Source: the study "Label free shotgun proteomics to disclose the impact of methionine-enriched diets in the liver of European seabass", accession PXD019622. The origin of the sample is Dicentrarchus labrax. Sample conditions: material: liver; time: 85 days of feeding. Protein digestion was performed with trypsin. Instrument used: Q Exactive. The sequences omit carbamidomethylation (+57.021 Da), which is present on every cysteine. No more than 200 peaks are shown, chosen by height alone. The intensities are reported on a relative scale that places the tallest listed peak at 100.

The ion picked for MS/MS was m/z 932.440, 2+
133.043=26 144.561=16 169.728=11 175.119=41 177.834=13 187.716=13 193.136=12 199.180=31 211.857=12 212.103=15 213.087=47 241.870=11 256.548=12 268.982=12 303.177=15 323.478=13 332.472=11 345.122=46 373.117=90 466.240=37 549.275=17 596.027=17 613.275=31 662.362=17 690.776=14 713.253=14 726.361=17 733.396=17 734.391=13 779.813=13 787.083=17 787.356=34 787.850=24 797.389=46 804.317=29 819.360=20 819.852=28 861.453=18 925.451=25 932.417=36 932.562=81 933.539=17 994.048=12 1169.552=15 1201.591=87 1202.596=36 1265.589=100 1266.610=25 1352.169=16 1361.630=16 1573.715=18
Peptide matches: {"LIPDCPNEQALM[+15.9949]YQR": "99%"}
Mods: oxidation on M12; Elemental formula: C79H126N22O26S2; Protein: Glutathione S-transferase rho (A0A8P4G7K0); Protein positions: 66-80; Taxon: Dicentrarchus labrax; Residues the ladder does not order: P3-C5, P6-E8
Assigned peaks:
C(cam) immonium: 133.043
y1+: 175.119
a2+: 199.180
y2+: 303.177
int. PDC: 373.117
y3+: 466.240
y4-CH4SO+: 549.275
y4+: 613.275
y5-CH4SO+: 662.362
int. PDCPNE: 713.253
y5+: 726.361
y6-CH4SO+: 733.396
y13-CH4SO++: 787.356
y13-CH4SO++ M+1: 787.850
y6+: 797.389
y13++: 819.360
y7-CH4SO+: 861.453
y7+: 925.451
y10-CH4SO+: 1201.591
y10-CH4SO+ M+1: 1202.596
y10+: 1265.589
y11-CH4SO+: 1361.630